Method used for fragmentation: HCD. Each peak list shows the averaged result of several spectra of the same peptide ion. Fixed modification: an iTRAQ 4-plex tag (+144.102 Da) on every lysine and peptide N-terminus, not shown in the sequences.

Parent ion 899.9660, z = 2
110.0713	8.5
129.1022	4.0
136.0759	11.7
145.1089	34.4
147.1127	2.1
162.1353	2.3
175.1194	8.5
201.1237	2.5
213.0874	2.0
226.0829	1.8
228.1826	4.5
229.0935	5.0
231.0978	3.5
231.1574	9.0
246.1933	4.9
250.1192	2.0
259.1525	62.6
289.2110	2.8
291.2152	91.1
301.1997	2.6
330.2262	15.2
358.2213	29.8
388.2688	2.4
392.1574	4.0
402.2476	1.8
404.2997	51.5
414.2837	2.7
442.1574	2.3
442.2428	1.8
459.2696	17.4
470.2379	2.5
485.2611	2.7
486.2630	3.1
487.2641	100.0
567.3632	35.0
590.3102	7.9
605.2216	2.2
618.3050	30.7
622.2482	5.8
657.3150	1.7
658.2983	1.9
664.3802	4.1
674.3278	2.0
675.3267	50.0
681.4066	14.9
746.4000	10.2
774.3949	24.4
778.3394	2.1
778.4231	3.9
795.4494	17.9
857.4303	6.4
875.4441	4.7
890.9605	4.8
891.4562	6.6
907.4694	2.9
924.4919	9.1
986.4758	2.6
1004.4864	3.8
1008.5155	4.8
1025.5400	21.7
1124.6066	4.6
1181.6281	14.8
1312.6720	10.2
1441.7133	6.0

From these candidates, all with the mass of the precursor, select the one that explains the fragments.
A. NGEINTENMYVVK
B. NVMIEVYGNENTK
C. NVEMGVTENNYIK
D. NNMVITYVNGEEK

C = NVEMGVTENNYIK. Match counts for b and y ions: 2 for A, 4 for B, 19 for C and 2 for D.

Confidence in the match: secure, 99%
Peak identities: 291.2152 -> y1, 404.2997 -> y2, 567.3632 -> y3, 681.4066 -> y4, 795.4494 -> y5, 924.4919 -> y6, 1025.5400 -> y7, 1124.6066 -> y8, 1181.6281 -> y9, 1312.6720 -> y10, 1441.7133 -> y11, 259.1525 -> b1, 358.2213 -> b2, 487.2641 -> b3, 618.3050 -> b4, 675.3267 -> b5, 774.3949 -> b6, 875.4441 -> b7, 1004.4864 -> b8, 664.3802 -> y4-NH3, 778.4231 -> y5-NH3, 907.4694 -> y6-NH3, 1008.5155 -> y7-NH3, 470.2379 -> b3-NH3, 657.3150 -> b5-H2O, 658.2983 -> b5-NH3, 857.4303 -> b7-H2O, 986.4758 -> b8-H2O, 231.1574 -> a1, 330.2262 -> a2, 459.2696 -> a3, 590.3102 -> a4, 746.4000 -> a6, 890.9605 -> prec-H2O++, 891.4562 -> prec-NH3++, 201.1237 -> int(VT), 213.0874 -> int(TE-H2O), 229.0935 -> int(NN), 231.0978 -> int(TE), 392.1574 -> int(NNY), 136.0759 -> immonium Y, 145.1089 -> whole tag